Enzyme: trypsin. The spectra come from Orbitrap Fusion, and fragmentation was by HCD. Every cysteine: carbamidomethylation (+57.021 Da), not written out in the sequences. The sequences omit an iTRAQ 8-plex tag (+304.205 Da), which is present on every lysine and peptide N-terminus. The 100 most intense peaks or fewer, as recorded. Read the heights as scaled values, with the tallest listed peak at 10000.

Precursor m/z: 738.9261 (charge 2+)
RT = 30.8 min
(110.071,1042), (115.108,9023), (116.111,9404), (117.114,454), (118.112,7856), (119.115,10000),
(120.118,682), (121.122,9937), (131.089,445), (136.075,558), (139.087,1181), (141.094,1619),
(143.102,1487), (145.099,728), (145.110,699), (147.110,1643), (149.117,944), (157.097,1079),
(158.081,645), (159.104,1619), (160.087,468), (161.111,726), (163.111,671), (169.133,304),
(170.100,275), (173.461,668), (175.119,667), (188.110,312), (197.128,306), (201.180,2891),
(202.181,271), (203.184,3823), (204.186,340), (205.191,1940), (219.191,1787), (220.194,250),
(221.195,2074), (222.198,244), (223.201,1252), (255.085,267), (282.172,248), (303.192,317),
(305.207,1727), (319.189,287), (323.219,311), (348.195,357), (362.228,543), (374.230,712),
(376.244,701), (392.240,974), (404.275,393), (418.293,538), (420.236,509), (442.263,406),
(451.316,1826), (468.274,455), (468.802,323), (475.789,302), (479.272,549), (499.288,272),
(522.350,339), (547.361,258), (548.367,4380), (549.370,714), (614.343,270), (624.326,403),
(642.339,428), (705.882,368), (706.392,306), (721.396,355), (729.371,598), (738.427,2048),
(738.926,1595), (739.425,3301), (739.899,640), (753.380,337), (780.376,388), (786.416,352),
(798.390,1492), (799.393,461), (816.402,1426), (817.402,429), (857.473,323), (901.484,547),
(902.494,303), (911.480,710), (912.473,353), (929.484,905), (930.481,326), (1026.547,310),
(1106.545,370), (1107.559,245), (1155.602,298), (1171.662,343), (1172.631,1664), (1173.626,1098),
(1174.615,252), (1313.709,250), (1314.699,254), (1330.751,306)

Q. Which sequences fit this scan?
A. {"SSYSSIPK": "confident, 99%"}

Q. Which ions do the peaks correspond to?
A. reporter 115.108; reporter 116.111; reporter 117.114; reporter 118.112; reporter 119.115; reporter 120.118; reporter 121.122; immonium Y 136.075; b1 392.240; y1 451.316; b2 479.272; y2 548.367; y2 M+1 549.370; a3 614.343; b3-H2O 624.326; b3 642.339; b4 729.371; parent²⁺ 738.926; b5-H2O 798.390; b5-H2O M+1 799.393; b5 816.402; b5 M+1 817.402; a6 901.484; a6 M+1 902.494; b6-H2O 911.480; b6 929.484; b6 M+1 930.481; b7 1026.547

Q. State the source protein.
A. Filamin C (FLNC, A0A8D0QL10), residues 2639 to 2646 (other genes whose proteins hold it: 5).

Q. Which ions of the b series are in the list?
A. b1, b2, b3, b4, b5, b6 and b7.

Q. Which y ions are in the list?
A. y1 and y2.